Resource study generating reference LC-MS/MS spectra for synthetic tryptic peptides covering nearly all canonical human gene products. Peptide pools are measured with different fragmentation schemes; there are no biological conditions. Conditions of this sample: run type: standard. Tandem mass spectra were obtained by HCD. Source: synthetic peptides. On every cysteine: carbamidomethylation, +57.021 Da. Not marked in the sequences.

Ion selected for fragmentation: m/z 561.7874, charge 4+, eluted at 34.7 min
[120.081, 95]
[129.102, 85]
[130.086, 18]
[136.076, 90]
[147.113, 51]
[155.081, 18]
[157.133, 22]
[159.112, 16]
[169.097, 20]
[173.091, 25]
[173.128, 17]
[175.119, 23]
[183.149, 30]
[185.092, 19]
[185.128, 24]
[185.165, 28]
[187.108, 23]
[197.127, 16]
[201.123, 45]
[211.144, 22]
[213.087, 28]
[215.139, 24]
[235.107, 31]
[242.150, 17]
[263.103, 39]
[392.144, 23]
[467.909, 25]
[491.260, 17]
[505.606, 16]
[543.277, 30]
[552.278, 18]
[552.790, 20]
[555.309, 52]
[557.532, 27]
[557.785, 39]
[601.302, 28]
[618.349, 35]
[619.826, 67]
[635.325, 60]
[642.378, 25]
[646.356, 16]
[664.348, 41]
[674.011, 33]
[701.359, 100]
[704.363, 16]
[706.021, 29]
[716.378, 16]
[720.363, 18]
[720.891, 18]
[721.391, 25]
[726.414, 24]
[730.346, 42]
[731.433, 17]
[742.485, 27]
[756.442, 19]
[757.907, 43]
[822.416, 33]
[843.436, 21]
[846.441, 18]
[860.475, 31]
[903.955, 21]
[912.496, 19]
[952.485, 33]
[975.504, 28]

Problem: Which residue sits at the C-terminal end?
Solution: It is arginine (R).

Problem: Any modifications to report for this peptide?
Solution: No.

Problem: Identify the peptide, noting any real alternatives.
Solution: KPDPYELYEKSRAIYESR (very high)

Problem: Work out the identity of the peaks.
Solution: 175.119 is y(1), 491.260 is y(8)++, 555.309 is y(9)++, 619.826 is y(10)++, 701.359 is y(11)++, 467.909 is y(11)+++, 757.907 is y(12)++, 505.606 is y(12)+++, 822.416 is y(13)++, 903.955 is y(14)++, 952.485 is y(15)++, 635.325 is y(15)+++, 706.021 is y(17)+++, 601.302 is b(5), 730.346 is b(6), 843.436 is b(7), 720.363 is y(6)-H2O, 557.532 is precursor-NH3++++, 136.076 is imm. Y, 557.785 is precursor-NH3++++ isotope